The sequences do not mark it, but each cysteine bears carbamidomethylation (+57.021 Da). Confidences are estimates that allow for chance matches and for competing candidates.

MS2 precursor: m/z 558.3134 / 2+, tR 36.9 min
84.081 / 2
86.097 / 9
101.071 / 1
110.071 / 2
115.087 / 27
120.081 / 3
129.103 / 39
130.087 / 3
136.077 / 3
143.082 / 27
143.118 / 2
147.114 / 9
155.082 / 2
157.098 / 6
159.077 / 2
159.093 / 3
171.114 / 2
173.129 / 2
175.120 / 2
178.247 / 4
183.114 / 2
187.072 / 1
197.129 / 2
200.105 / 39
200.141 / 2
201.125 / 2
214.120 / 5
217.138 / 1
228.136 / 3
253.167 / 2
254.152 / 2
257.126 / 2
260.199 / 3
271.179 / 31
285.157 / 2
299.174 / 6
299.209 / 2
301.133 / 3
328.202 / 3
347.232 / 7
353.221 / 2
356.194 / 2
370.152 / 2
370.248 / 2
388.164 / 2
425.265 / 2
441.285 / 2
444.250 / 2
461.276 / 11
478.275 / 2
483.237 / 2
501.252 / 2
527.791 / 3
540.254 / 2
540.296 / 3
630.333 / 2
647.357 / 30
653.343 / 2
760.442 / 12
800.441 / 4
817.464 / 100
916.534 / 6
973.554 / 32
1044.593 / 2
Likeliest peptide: AAGVGLWNSIK
Estimated confidence: low, 50%
Other possibilities: AAGVGIWNSIK [low, 50%]
These differ only by I and L, which have the same mass.
Observed mass: 1114.612 Da
Ions assigned, taking the likeliest candidate:
m/z 84.08: Imm-K-NH3
m/z 86.10: Imm-L/I
m/z 115.09: a2
m/z 129.10: y1-H2O
m/z 130.09: y1-NH3
m/z 143.08: b2
m/z 143.12: GL-CO internal
m/z 147.11: y1
m/z 157.10: GV internal
m/z 159.09: Imm-W
m/z 171.11: GL internal
m/z 173.13: SI-CO internal
m/z 183.11: SI-H2O internal
m/z 200.11: b3
m/z 201.13: SI internal
m/z 214.12: GVG internal
m/z 228.14: AGV internal
m/z 260.20: y2
m/z 271.18: a4
m/z 285.16: AGVG internal
m/z 299.17: b4
m/z 301.13: WN internal
m/z 328.20: a5
m/z 347.23: y3
m/z 356.19: b5
m/z 370.15: WNS-H2O internal
m/z 388.16: WNS internal
m/z 444.25: y4-NH3
m/z 461.28: y4
m/z 478.28: y9-H2O(2+)
m/z 501.25: LWNS internal
m/z 630.33: y5-NH3
m/z 647.36: y5
m/z 760.44: y6
m/z 800.44: y7-NH3
m/z 817.46: y7
m/z 916.53: y8
m/z 973.55: y9
m/z 1044.59: y10

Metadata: Source organism: Prevotella intermedia ATCC 25611 = DSM 20706. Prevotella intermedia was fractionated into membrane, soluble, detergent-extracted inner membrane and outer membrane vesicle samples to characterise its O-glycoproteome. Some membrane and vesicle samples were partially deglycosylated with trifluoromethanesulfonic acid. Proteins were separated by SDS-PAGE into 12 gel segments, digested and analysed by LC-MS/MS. Experimental condition: strain: ATCC 25611. Digestion: trypsin. The mass spectrometer used for acquisition was Orbitrap Fusion Lumos.